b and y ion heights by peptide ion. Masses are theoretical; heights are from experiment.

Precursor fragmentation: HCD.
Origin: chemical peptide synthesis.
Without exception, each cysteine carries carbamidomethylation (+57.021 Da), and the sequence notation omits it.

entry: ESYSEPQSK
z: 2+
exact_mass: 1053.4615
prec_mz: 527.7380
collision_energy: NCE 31
mass_to_charge: [925.426, 838.394, 675.331, 588.299, 459.256, 419.701, 234.145, 217.082, 147.113]
intensity: [3, 17, 53, 18, 100, 3, 16, 14, 5]
assignment: ["y8", "y7", "y6", "y5", "y4", "y7(2+)", "y2", "b2", "y1"]

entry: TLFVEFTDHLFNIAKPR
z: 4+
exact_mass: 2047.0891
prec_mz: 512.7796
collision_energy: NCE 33
mass_to_charge: [1311.717, 1210.669, 1095.642, 958.583, 917.486, 845.499, 843.952, 794.418, 729.896, 698.431, 656.362, 611.993, 605.838, 584.388, 562.970, 548.325, 529.947, 486.933, 479.795, 471.304, 437.910, 423.253, 400.267, 365.886, 362.207, 349.719, 292.698, 272.172, 236.156, 215.139, 175.119]
intensity: [2, 3, 6, 21, 1, 46, 24, 100, 54, 23, 27, 2, 14, 12, 6, 30, 4, 5, 3, 41, 2, 2, 20, 2, 4, 1, 2, 34, 1, 44, 5]
assignment: ["y11", "y10", "y9", "y8", "y15(2+)", "y7", "y14(2+)", "y13(2+)", "y12(2+)", "y6", "y11(2+)", "y15(3+)", "y10(2+)", "y5", "y14(3+)", "y9(2+)", "y13(3+)", "y12(3+)", "y8(2+)", "y4", "y11(3+)", "y7(2+)", "y3", "y9(3+)", "b3", "y6(2+)", "y5(2+)", "y2", "y4(2+)", "b2", "y1"]

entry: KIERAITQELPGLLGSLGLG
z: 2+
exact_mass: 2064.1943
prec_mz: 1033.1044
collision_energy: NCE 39
mass_to_charge: [1449.842, 1336.758, 1182.684, 1069.600, 940.557, 883.525, 853.994, 812.499, 781.967, 725.425, 711.451, 668.883, 640.372, 598.367, 591.846, 527.330, 446.261, 371.229, 359.229, 246.145, 242.186, 189.123]
intensity: [3, 8, 60, 100, 11, 8, 2, 9, 3, 13, 22, 24, 4, 8, 29, 9, 2, 5, 3, 6, 2, 12]
assignment: ["b13", "b12", "b10", "b9", "b8", "y10", "b16(2+)", "b7", "b14(2+)", "b13(2+)", "b6", "b12(2+)", "b11(2+)", "b5", "b10(2+)", "b4", "y5", "b3", "y4", "y3", "b2", "y2"]

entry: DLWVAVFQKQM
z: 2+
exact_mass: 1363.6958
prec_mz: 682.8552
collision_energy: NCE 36
mass_to_charge: [1215.652, 1136.592, 959.499, 950.513, 851.444, 831.440, 780.407, 684.372, 681.339, 585.303, 568.800, 534.270, 514.266, 415.198, 406.212, 341.173, 278.117, 229.118, 150.058]
intensity: [2, 3, 1, 14, 28, 2, 13, 14, 25, 30, 1, 14, 32, 100, 56, 1, 16, 29, 16]
assignment: ["b10", "y9", "b8", "y8", "y7", "b7", "y6", "b6", "y5", "b5", "y9(2+)", "y4", "b4", "b3", "y3", "y5(2+)", "y2", "b2", "y1"]

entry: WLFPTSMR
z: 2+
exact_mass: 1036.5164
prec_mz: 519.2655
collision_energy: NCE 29
mass_to_charge: [851.444, 738.360, 591.292, 494.239, 447.239, 393.191, 369.684, 306.159, 300.171, 296.150, 175.119]
intensity: [20, 100, 85, 6, 5, 1, 10, 2, 44, 15, 3]
assignment: ["y7", "y6", "y5", "y4", "b3", "y3", "y6(2+)", "y2", "b2", "y5(2+)", "y1"]

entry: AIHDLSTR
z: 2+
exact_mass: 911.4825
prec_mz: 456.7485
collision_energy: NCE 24
mass_to_charge: [738.378, 728.369, 637.330, 591.310, 550.298, 476.283, 437.214, 421.230, 364.688, 363.199, 322.187, 276.167, 185.128, 175.119]
intensity: [1, 17, 1, 20, 1, 7, 3, 7, 100, 3, 8, 1, 3, 1]
assignment: ["b7", "y6", "b6", "y5", "b5", "y4", "b4", "y7(2+)", "y6(2+)", "y3", "b3", "y2", "b2", "y1"]

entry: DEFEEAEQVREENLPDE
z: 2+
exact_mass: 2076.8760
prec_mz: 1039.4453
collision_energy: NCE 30
mass_to_charge: [1718.750, 1605.666, 1557.703, 1491.623, 1428.660, 1362.581, 1357.623, 1233.538, 1228.580, 1100.522, 1077.437, 1001.453, 978.369, 859.879, 850.310, 721.268, 650.230, 521.188, 473.224, 392.145, 360.140, 263.087, 245.077, 148.060]
intensity: [10, 7, 3, 3, 5, 2, 6, 3, 4, 5, 2, 13, 1, 1, 2, 4, 4, 5, 7, 8, 100, 14, 21, 2]
assignment: ["b14", "b13", "y13", "b12", "y12", "b11", "y11", "b10", "y10", "y9", "b9", "y8", "b8", "b14(2+)", "b7", "b6", "b5", "b4", "y4", "b3", "y3", "y2", "b2", "y1"]

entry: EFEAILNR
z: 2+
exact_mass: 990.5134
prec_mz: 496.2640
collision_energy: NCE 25
mass_to_charge: [862.478, 715.410, 703.366, 590.282, 586.367, 515.330, 477.198, 431.743, 406.161, 402.246, 358.208, 293.687, 289.162, 277.118, 258.169, 175.119]
intensity: [1, 51, 1, 2, 60, 54, 4, 3, 6, 100, 2, 1, 24, 13, 3, 5]
assignment: ["y7", "y6", "b6", "b5", "y5", "y4", "b4", "y7(2+)", "b3", "y3", "y6(2+)", "y5(2+)", "y2", "b2", "y4(2+)", "y1"]

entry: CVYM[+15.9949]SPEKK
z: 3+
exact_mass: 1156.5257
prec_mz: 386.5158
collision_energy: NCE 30
mass_to_charge: [898.434, 735.371, 588.335, 501.303, 449.721, 423.170, 404.250, 368.189, 275.208, 260.106, 251.155, 147.113]
intensity: [10, 59, 100, 96, 95, 45, 14, 38, 68, 55, 13, 83]
assignment: ["y7", "y6", "y5", "y4", "y7(2+)", "b3", "y3", "y6(2+)", "y2", "b2", "y4(2+)", "y1"]